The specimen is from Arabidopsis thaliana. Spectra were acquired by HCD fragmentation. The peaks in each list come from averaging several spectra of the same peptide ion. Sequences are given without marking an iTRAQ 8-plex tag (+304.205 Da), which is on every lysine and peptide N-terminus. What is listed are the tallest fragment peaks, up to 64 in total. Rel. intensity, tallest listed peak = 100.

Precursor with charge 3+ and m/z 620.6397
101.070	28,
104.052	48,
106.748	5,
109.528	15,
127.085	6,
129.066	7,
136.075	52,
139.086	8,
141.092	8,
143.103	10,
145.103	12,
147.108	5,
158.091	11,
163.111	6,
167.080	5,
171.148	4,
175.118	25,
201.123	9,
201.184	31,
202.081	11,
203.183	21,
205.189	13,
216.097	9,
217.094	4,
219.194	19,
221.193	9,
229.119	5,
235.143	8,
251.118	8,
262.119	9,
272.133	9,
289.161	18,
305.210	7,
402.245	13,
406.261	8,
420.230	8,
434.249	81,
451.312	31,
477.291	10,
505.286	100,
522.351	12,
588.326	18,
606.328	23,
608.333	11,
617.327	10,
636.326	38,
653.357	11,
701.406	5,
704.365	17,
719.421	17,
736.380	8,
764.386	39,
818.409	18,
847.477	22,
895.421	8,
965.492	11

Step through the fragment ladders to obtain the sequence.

Precursor record: m/z 620.6397 | charge 3+ | neutral mass 1858.897 Da.

Reading the y ions from the C-terminus, with water plus a proton (19.018) as the start:
y1 175.118: +156.100 = R
y? 289.161: +114.043 = possibly N, or G + G
y? 402.245: +113.084 = L/I
y? 617.327: +215.082 = a gap that may be N + T, or Q + S (this step gives no order)
y? 704.365: +87.038 = S
y? 818.409: +114.044 = N
y? 965.492: +147.083 = F
Final y -> MH+: 894.41 = a gap of unknown composition

b series (read from the N-terminus; start 1.007, a proton):
b1 434.249: +433.242 = E with the terminal +304.21
b2 505.286: +71.037 = A
b3 636.326: +131.040 = M
b4 764.386: +128.060 = Q
b5 895.421: +131.035 = M

Result: EAMQMFNS<215.082>L<114.043>R, incomplete where a mass is shown. L is written for L/I.

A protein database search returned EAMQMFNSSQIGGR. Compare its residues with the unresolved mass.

- SQ: calculated 215.091, observed 215.082
- GG: calculated 114.043, observed 114.043
Its calculated mass is 1858.897 Da, and the precursor gives 1858.897.

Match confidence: confident
Assigned peaks: 101.070: imm. Q; 104.052: imm. M; 158.091: y1-NH3; 175.118: y1; 202.081: int(NS); 216.097: int(SQ); 262.119: int(FN); 272.133: y3-NH3; 289.161: y3; 305.210: whole tag; 402.245: y4; 406.261: a1; 434.249: b1; 477.291: a2; 505.286: b2; 608.333: a3; 617.327: y6; 636.326: b3; 704.365: y7; 764.386: b4; 818.409: y8; 895.421: b5; 965.492: y9